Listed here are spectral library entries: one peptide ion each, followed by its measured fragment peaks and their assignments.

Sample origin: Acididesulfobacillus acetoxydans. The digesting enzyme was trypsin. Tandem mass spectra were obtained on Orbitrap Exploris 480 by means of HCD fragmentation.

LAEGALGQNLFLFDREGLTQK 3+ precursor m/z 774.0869
mass=1384.766, height=233
mass=1383.798, height=260
mass=1353.727, height=194 y11
mass=1206.655, height=275 y10
mass=1104.083, height=176 y20++
mass=1093.573, height=206 y9
mass=1068.564, height=340 y19++
mass=1048.586, height=274
mass=1048.080, height=187
mass=1043.625, height=194
mass=1009.472, height=206
mass=1004.038, height=451 y18++
mass=977.548, height=168
mass=975.522, height=200
mass=940.513, height=591 y16++ 13C
mass=940.012, height=366 y16++
mass=920.502, height=311
mass=886.460, height=159
mass=883.968, height=999 y15++ 13C
mass=883.475, height=823 y15++
mass=874.959, height=179 y15-NH3++
mass=854.961, height=181 y14++
mass=817.442, height=158
mass=790.927, height=241 y13++
mass=765.375, height=233
mass=634.315, height=222
mass=442.233, height=166 b5
mass=329.147, height=167 int AEGA
mass=258.111, height=261 int AEG
mass=256.168, height=159
mass=227.178, height=220
mass=213.162, height=365
mass=199.182, height=275
mass=185.165, height=419
mass=185.130, height=636 b2
mass=157.134, height=532 a2
mass=147.114, height=165 y1
mass=136.077, height=165
mass=129.103, height=461 y1-H2O
mass=120.082, height=240 immonium F
How sure: 99%

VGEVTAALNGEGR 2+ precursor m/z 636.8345
mass=1173.594, height=108 y12
mass=987.529, height=219 y10
mass=888.459, height=999 y9
mass=870.447, height=37 y9-H2O
mass=787.410, height=500 y8
mass=716.372, height=468 y7
mass=645.336, height=291 y6
mass=628.332, height=56 b7
mass=627.831, height=35 precursor-H2O++
mass=619.246, height=67
mass=609.265, height=91
mass=539.286, height=41 b6-H2O
mass=532.250, height=221 y5
mass=529.257, height=37
mass=468.250, height=41 b5-H2O
mass=458.226, height=42
mass=440.215, height=60
mass=429.164, height=275
mass=418.208, height=81 y4
mass=411.154, height=100
mass=401.170, height=36
mass=387.191, height=44 int GEVT
mass=385.210, height=64 b4
mass=369.180, height=63
mass=357.216, height=102 a4
mass=342.129, height=45
mass=286.141, height=534 b3
mass=258.145, height=59 a3
mass=232.141, height=56 y2
mass=229.119, height=38 int EV
mass=213.088, height=67
mass=209.104, height=255
mass=201.125, height=80 int VT
mass=192.078, height=51
mass=187.072, height=91 int GE
mass=183.114, height=48 int VT-H2O
mass=157.098, height=170 b2
mass=129.103, height=63 a2
mass=110.072, height=38
mass=102.055, height=87 immonium E
How sure: 99%

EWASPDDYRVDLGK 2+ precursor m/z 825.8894
mass=1345.684, height=131
mass=1335.662, height=405 y12
mass=1264.623, height=420 y11
mass=1207.603, height=137
mass=1177.591, height=999 y10
mass=1093.586, height=286
mass=1037.010, height=158
mass=1036.529, height=202
mass=1011.474, height=136
mass=1001.534, height=124
mass=904.541, height=139
mass=850.483, height=310 y7
mass=820.746, height=237
mass=820.416, height=253
mass=820.088, height=124
mass=816.898, height=550 precursor-H2O++
mass=808.423, height=137
mass=761.389, height=250
mass=668.327, height=145
mass=632.812, height=252 y11++
mass=589.301, height=227 y10++
mass=432.250, height=147 y4
mass=387.168, height=120 b3
mass=369.158, height=220 b3-H2O
mass=317.221, height=208 y3
mass=316.131, height=250 b2
mass=306.162, height=159
mass=298.120, height=371 b2-H2O
mass=288.135, height=297 a2
mass=264.136, height=131
mass=223.156, height=142
mass=204.136, height=220 y2
mass=175.120, height=131
mass=157.062, height=230
mass=147.113, height=225 y1
mass=136.077, height=128 immonium Y
mass=130.087, height=126 y1-NH3
mass=130.066, height=154
mass=129.103, height=609 y1-H2O
mass=110.072, height=204
How sure: 90%

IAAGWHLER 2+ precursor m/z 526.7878
mass=939.486, height=538 y8
mass=868.447, height=887 y7
mass=859.490, height=158
mass=839.448, height=253
mass=797.409, height=455 y6
mass=746.408, height=995
mass=740.390, height=132 y5
mass=719.351, height=916
mass=647.339, height=999
mass=608.278, height=194
mass=591.254, height=971
mass=590.319, height=101
mass=554.307, height=471 y4
mass=519.270, height=126
mass=501.233, height=118
mass=476.228, height=258
mass=470.246, height=579 y8++
mass=466.254, height=104
mass=452.262, height=207
mass=448.231, height=106
mass=434.728, height=555 y7++
mass=417.242, height=212
mass=416.721, height=356
mass=407.717, height=382
mass=402.724, height=314
mass=399.208, height=232 y6++
mass=390.238, height=191
mass=351.174, height=141
mass=283.177, height=105
mass=277.657, height=163 y4++
mass=226.120, height=173
mass=213.160, height=103
mass=185.165, height=365
mass=185.130, height=438 b2
mass=175.120, height=188 y1
mass=157.135, height=360 a2
mass=147.114, height=192
mass=130.087, height=141
mass=129.103, height=867
mass=110.072, height=106 immonium H
How sure: 99%

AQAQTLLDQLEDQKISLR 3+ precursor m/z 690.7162
mass=1457.810, height=122 y12
mass=1344.723, height=315 y11
mass=1101.632, height=182 y9
mass=1094.552, height=159
mass=992.547, height=122
mass=988.548, height=363 y8
mass=965.504, height=144
mass=936.019, height=530 y16++
mass=927.526, height=156
mass=900.509, height=146 y15++
mass=899.509, height=132
mass=891.996, height=211 y15-NH3++
mass=859.504, height=155 y7
mass=840.112, height=224
mass=836.973, height=494 y14++ 13C
mass=836.473, height=338 y14++
mass=785.950, height=393 y13++
mass=744.477, height=117 y6
mass=729.900, height=345
mass=729.411, height=436 y12++
mass=679.374, height=117
mass=674.381, height=141
mass=673.358, height=255
mass=672.871, height=335 y11++
mass=615.847, height=127
mass=396.227, height=141
mass=375.237, height=271 y3
mass=361.202, height=134
mass=271.142, height=167 b3
mass=221.130, height=138
mass=215.141, height=232 int TL
mass=200.104, height=999 b2
mass=199.182, height=120
mass=183.077, height=442 b2-NH3
mass=175.120, height=282 y1
mass=136.076, height=200
mass=129.103, height=417
mass=120.081, height=641
mass=110.072, height=117
mass=101.072, height=204 immonium Q
How sure: 99%

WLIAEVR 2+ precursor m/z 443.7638
mass=787.474, height=39
mass=755.445, height=39
mass=700.439, height=496 y6
mass=675.390, height=31
mass=668.449, height=167
mass=587.354, height=999 y5
mass=587.233, height=27
mass=571.772, height=55
mass=570.394, height=56
mass=569.381, height=251
mass=474.269, height=394 y4
mass=456.298, height=125
mass=435.250, height=51 precursor-NH3++
mass=385.261, height=51 a3
mass=368.234, height=47
mass=359.242, height=53
mass=318.183, height=31
mass=314.135, height=86
mass=300.172, height=127 b2
mass=284.161, height=40
mass=283.146, height=75
mass=274.189, height=173 y2
mass=272.177, height=398 a2
mass=257.162, height=30 y2-NH3
mass=255.150, height=243
mass=219.114, height=162
mass=200.144, height=91
mass=199.181, height=33
mass=191.119, height=140
mass=189.088, height=30
mass=187.088, height=38
mass=185.165, height=35
mass=175.120, height=136 y1
mass=170.061, height=185
mass=161.093, height=46
mass=159.113, height=46
mass=159.093, height=273 immonium W
mass=132.081, height=61
mass=130.066, height=67
mass=120.081, height=120
How sure: 99%